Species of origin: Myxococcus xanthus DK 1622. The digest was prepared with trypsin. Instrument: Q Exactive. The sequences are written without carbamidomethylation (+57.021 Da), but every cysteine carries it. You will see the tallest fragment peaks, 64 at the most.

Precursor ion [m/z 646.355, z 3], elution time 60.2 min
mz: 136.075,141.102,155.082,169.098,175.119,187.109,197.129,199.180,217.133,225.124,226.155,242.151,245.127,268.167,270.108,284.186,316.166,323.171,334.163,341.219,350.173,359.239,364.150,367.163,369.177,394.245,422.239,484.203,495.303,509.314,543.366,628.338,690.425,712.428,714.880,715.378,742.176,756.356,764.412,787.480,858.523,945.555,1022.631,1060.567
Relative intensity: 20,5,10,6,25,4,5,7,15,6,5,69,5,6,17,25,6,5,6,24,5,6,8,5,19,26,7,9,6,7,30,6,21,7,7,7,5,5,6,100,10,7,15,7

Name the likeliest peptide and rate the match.
LQVPAPGVDDSAPFALIAR, near certain

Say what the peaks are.
int PA-CO 141.102
int PG 155.082
int PA 169.098
y1 175.119
int VP 197.129
int PF-CO 217.133
b2-NH3 225.124
b2 242.151
int PF 245.127
int VPA 268.167
int APF 316.166
int PAPG 323.171
b3 341.219
y3 359.239
int PGVD 369.177
y7++ 394.245
int PAPGV 422.239
int PGVDD 484.203
b5 509.314
y5 543.366
y6 690.425
y14++ 714.880
y14++ isotope 715.378
y7 787.480
y8 858.523
y9 945.555
y10 1060.567

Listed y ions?
y1, y3, y5, y6, y7, y8, y9, y10 and y14.